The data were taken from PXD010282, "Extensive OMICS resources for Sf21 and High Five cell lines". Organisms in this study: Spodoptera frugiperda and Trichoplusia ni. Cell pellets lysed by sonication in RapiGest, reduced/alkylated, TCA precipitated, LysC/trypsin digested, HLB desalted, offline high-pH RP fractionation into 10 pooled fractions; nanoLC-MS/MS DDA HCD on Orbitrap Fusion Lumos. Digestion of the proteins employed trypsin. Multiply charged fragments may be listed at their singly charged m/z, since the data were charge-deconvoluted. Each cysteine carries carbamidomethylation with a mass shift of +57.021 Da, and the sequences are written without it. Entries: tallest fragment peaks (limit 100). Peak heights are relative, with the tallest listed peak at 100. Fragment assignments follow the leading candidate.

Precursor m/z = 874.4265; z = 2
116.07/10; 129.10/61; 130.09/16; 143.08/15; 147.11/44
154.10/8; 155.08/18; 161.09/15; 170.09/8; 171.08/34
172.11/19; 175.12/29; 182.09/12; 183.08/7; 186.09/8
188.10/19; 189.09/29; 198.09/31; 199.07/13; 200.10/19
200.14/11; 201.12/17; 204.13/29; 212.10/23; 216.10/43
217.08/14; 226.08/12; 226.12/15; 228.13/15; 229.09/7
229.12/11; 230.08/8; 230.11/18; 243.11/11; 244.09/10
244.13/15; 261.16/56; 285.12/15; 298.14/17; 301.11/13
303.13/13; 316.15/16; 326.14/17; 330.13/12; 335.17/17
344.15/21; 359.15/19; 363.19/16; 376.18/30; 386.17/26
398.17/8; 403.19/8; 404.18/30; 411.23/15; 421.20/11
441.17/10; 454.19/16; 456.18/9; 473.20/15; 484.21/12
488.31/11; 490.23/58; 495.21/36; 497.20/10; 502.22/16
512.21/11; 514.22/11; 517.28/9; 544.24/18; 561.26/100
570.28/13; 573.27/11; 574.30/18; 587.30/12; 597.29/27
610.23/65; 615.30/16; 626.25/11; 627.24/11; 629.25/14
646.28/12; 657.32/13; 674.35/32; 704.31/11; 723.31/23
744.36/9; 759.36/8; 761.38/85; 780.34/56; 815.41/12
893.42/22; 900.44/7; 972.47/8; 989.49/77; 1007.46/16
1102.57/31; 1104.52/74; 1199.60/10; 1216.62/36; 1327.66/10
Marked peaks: 147.11 [y1]; 261.16 [y2]; 376.18 [y3]; 490.23 [y4]; 561.26 [y5]; 674.35 [y6]; 761.38 [y7]; 989.49 [y9]; 1102.57 [y10]; 1216.62 [y11]; 189.09 [b2]; 303.13 [b3]; 404.18 [b4]; 646.28 [b6]; 759.36 [b7]; 129.10 [y1-H2O]; 130.09 [y1-NH3]; 244.13 [y2-NH3]; 359.15 [y3-NH3]; 473.20 [y4-NH3]; 544.24 [y5-NH3]; 657.32 [y6-NH3]; 744.36 [y7-NH3]; 972.47 [y9-NH3]; 1199.60 [y11-NH3]; 1327.66 [y12-NH3]; 171.08 [b2-H2O]; 285.12 [b3-H2O]; 386.17 [b4-H2O]; 514.22 [b5-H2O]; 629.25 [b6-NH3]; 161.09 [a2]; 186.09 [AN internal]; 188.10 [TN-CO internal]; 198.09 [TN-H2O internal]; 200.14 [NI-CO internal]; 201.12 [IS internal]; 212.10 [TQ-H2O internal]; 216.10 [TN internal]; 228.13 [NI internal]; 229.12 [ID internal]; 230.08 [ND internal]; 230.11 [TQ internal]; 243.11 [QN internal]; 301.11 [AND internal]; 316.15 [DIS internal]; 326.14 [NTQ-H2O internal]; 344.15 [NTQ internal]
Proposed peptide: STNTQNIDISIANDNK
Probability: 0.99
Mods: none | Formula: C70H118N22O30 | Bonds covered: 13 of 15 | From protein: SFRICE_005529 (SFRICE_005529, A0A2H1V8U7) | Measured neutral mass: 1746.838 Da